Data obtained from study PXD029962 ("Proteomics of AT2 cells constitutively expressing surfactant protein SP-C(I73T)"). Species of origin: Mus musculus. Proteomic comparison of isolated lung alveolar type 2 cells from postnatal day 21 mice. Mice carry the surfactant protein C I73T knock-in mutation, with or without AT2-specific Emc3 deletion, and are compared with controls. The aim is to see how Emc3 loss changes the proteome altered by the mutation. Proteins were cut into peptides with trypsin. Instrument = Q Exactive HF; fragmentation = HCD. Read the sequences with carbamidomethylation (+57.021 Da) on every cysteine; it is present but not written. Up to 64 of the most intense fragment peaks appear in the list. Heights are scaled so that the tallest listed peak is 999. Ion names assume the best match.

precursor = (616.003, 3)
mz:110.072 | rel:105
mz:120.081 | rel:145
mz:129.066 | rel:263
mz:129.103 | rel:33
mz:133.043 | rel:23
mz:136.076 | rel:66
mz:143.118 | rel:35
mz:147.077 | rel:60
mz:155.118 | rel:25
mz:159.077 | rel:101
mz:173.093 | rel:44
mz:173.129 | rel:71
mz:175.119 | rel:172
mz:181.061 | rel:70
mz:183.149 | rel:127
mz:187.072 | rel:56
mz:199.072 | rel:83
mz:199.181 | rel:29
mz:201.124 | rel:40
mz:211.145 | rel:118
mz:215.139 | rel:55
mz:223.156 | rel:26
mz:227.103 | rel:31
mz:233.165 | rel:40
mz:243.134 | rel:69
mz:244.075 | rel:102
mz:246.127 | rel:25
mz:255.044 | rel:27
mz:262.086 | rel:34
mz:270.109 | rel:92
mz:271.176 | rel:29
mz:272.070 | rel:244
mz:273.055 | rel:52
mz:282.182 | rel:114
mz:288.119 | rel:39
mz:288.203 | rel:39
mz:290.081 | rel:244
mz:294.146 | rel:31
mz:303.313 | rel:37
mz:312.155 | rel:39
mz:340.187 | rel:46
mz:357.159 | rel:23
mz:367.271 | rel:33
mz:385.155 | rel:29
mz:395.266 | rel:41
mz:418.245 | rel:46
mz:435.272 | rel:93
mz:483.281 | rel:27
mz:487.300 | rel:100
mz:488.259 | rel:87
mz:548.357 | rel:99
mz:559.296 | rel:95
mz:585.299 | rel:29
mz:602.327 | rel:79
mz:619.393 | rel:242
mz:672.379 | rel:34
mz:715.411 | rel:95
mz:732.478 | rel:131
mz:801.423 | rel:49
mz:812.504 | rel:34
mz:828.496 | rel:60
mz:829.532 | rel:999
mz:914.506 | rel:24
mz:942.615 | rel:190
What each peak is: {"y1": 175.12, "y2": 288.20, "y5": 487.30, "y6": 602.33, "y7": 715.41, "y8": 828.50, "y9^2+": 483.28, "b2": 187.07, "b3": 288.12, "y2-17": 271.18, "y6-17": 585.30, "b3-18": 270.11, "a2": 159.08, "imm. H": 110.07, "imm. F": 120.08}
Candidate peptides: {"DATVLSFFHILN[+0.9840]GAALR": "99%"}
Modified residues: deamidation on N12
Molecular formula: C85H132N22O24
Explained intensity: 20%
Protein: Leucine-rich PPR motif-containing protein, mitochondrial (Lrpprc, Q6PB66)
Residues: 782-798
Measured neutral mass: 1844.987 Da
Order not fixed by the main ion series: D1-A2, V4-F8, G13-A15